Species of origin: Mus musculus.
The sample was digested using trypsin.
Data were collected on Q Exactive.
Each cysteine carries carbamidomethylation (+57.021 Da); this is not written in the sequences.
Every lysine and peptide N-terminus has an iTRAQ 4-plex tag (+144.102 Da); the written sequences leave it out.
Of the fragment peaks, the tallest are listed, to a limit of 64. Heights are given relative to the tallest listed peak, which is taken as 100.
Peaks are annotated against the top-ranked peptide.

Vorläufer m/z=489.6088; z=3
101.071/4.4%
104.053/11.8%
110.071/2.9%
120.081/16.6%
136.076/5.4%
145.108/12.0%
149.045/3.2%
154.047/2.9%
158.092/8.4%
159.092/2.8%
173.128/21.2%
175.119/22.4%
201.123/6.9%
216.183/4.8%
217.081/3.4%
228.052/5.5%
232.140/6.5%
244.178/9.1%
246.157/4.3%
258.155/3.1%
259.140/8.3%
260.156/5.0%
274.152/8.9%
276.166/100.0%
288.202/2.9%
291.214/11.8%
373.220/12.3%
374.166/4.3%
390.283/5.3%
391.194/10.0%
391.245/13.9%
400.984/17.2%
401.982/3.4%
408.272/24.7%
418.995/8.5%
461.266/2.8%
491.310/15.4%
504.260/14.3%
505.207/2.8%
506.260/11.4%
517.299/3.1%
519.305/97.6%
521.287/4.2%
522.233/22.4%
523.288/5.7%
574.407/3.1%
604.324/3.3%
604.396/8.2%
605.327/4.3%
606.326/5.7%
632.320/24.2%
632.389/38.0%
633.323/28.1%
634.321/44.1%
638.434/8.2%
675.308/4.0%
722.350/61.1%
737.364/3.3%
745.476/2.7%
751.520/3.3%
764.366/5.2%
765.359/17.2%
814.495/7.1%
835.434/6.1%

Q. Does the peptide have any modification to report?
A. No, there is none to report.

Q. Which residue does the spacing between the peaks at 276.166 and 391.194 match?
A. Here the gap is 115.028, a match for aspartate (D) with its residue mass of 115.027.

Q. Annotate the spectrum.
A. {"immonium Q": 101.071, "immonium M": 104.053, "immonium F": 120.081, "whole tag": 145.108, "y1-NH3": 158.092, "int. IS-CO": 173.128, "y1": 175.119, "int. IS": 201.123, "a1": 216.183, "int. DT": 217.081, "b1": 244.178, "y2-H2O": 258.155, "y2-NH3": 259.140, "y2": 276.166, "y3-NH3": 374.166, "y3": 391.194, "b2": 391.245, "a3": 491.310, "y4-NH3": 505.207, "b3": 519.305, "y4": 522.233, "a4": 604.396, "b4": 632.389, "y6": 722.350, "b5": 745.476, "b6-H2O": 814.495, "y7": 835.434}

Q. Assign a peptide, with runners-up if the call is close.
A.
- VFQLISLMDTR, 99%

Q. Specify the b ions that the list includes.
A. b1, b2, b3, b4 and b5.